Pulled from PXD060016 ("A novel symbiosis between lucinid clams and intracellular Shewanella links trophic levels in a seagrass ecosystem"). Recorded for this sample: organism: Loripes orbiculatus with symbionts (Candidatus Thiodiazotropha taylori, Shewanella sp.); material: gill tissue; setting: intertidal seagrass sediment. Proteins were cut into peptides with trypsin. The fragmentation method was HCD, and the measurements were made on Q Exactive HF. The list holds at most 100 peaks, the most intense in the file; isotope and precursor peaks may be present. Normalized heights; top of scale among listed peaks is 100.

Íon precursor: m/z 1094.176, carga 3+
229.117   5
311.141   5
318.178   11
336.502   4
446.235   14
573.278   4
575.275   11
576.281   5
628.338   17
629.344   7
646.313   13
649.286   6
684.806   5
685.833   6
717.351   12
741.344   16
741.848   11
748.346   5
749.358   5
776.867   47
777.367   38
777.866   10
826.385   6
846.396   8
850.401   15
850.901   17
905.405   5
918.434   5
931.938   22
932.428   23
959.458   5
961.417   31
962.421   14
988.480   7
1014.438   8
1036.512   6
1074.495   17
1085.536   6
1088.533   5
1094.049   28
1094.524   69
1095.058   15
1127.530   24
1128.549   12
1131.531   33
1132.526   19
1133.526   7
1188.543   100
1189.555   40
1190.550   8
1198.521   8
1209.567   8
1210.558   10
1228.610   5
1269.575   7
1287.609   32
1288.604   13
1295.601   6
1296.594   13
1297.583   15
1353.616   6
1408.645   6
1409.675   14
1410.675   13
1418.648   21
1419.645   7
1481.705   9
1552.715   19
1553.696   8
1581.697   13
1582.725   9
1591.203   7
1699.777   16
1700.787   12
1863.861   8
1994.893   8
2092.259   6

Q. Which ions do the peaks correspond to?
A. 1188.543 is y(13); 776.867 is b(14)^2+; 1189.555 is y(13) 13C; 777.367 is b(14)^2+ 13C; 1131.531 is y(12); 1287.609 is y(14); 961.417 is y(10); 1127.530 is b(10); 931.938 is b(16)^2+; 1418.648 is y(15); 1132.526 is y(12) 13C; 1552.715 is b(14); 850.901 is b(15)^2+ 13C; 1074.495 is y(11); 741.344 is b(13)^2+; 1699.777 is b(15); 850.401 is b(15)^2+; 962.421 is y(10) 13C; 446.235 is y(5); 1581.697 is y(16); 646.313 is y(7); 1288.604 is y(14) 13C; 717.351 is y(8); 1700.787 is b(15) 13C; 741.848 is b(13)^2+ 13C; 575.275 is y(6); 318.178 is y(4); 777.866 is b(14)^2+ 13C2; 1481.705 is b(13); 846.396 is y(9); 1190.550 is y(13) 13C2; 1014.438 is b(9); 1209.567 is b(22)-NH3^2+; 1419.645 is y(15) 13C; 1133.526 is y(12) 13C2; 1353.616 is b(12); 576.281 is y(6) 13C; 229.117 is int. VE

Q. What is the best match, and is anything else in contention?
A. AIVEGEYDHLPEQAFYMVGGIDEAAEQGGKG (prob. 0.99)